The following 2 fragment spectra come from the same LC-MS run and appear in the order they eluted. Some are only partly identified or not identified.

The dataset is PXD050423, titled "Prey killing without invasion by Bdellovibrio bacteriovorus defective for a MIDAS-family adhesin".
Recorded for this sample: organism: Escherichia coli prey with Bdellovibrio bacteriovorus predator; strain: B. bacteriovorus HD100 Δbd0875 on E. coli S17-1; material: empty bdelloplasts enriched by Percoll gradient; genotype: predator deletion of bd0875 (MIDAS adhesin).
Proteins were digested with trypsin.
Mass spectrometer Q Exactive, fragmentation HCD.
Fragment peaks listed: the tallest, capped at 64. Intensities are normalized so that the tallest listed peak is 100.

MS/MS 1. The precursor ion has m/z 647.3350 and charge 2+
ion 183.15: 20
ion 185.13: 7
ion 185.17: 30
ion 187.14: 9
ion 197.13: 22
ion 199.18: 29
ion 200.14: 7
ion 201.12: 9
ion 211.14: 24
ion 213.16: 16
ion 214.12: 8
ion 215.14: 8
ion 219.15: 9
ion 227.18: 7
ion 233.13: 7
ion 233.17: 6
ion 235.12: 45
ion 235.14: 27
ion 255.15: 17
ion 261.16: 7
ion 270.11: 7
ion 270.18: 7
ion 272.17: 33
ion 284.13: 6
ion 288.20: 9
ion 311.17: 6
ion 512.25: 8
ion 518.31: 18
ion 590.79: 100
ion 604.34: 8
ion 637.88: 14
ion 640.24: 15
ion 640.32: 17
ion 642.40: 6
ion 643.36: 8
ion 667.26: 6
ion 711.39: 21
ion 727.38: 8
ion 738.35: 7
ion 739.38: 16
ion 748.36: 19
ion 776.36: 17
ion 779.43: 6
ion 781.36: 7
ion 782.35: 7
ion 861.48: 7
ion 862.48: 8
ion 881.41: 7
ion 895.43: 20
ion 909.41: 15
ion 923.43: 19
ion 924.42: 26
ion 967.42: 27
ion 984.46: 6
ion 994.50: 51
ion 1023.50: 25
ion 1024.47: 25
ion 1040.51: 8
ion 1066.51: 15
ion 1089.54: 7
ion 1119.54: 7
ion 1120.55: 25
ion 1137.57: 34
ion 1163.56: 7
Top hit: IPVWEEFVPR, carrying a sodium ion in place of a proton (+21.982 Da) at an undetermined site, 90%
Assigned peaks: 183.15 = a2 | 211.14 = b2 | 255.15 = y2-NH3 | 272.17 = y2 | 518.31 = y4 | 590.79 = y9^2+ | 748.36 = a6 | 776.36 = b6 | 895.43 = a7 | 923.43 = b7 | 984.46 = y7 | 1066.51 = y8-NH3 | 1119.54 = b9 | 1163.56 = y9-NH3

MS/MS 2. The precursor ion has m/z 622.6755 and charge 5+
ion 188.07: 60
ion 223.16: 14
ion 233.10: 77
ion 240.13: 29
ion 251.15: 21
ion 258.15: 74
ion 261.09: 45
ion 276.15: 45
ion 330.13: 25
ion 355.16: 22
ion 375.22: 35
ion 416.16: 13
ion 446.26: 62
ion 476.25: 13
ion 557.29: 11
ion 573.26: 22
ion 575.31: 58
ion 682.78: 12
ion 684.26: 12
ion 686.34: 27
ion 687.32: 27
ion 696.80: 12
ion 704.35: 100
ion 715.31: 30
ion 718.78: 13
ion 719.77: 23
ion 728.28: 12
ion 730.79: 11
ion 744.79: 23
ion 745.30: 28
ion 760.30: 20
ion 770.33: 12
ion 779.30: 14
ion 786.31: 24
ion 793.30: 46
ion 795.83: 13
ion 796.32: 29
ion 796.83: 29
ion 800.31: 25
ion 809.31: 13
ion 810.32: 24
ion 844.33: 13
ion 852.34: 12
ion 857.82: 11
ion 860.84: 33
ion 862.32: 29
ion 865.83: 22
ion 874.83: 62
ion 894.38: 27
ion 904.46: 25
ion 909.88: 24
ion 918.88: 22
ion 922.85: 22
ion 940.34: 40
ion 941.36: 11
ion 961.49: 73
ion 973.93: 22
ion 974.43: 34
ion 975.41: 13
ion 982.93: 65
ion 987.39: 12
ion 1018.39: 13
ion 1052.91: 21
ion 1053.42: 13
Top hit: no peptide assigned